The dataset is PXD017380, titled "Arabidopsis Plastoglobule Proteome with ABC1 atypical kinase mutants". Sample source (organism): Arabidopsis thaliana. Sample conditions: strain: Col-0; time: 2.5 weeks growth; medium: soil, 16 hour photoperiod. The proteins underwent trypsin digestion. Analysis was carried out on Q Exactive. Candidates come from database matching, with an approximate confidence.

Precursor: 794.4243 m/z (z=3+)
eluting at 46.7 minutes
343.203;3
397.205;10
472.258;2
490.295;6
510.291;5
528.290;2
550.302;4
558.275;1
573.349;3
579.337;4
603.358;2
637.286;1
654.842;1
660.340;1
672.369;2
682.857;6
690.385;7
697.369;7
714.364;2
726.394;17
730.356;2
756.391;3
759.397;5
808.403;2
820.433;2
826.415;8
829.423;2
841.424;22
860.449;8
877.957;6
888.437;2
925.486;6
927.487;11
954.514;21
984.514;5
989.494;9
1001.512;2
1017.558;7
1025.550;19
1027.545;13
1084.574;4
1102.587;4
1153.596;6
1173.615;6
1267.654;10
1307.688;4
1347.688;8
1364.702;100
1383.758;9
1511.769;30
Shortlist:
1. DVISIVDKFPNQALDFYGALR (confidence 0.99)
Modifications: none
Elemental formula: C110H169N27O32
Calculated monoisotopic mass: 2380.2427 Da
Explained intensity: 71%
Cleavages seen: 13 of 20
Precursor neutral mass: 2380.251 Da
Matched peaks:
| m/z | ion |
|---|---|
| 579.337 | y5 |
| 726.394 | y6 |
| 841.424 | y7 |
| 954.514 | y8 |
| 1025.550 | y9 |
| 1153.596 | y10 |
| 1267.654 | y11 |
| 1364.702 | y12 |
| 682.857 | y12²⁺ |
| 1511.769 | y13 |
| 756.391 | y13²⁺ |
| 820.433 | y14²⁺ |
| 877.957 | y15²⁺ |
| 927.487 | y16²⁺ |
| 1027.545 | y18²⁺ |
| 1017.558 | b9 |
| 1347.688 | y12-NH3 |
| 397.205 | b4-H2O |
| 510.291 | b5-H2O |
Apparently also in the isolation window: NIDFAQAAGLPLAIETADEGLVR (3+), giving y8 860.449, y9 989.494, b10 1001.512, y10 1102.587, y11 1173.615, y13 1383.758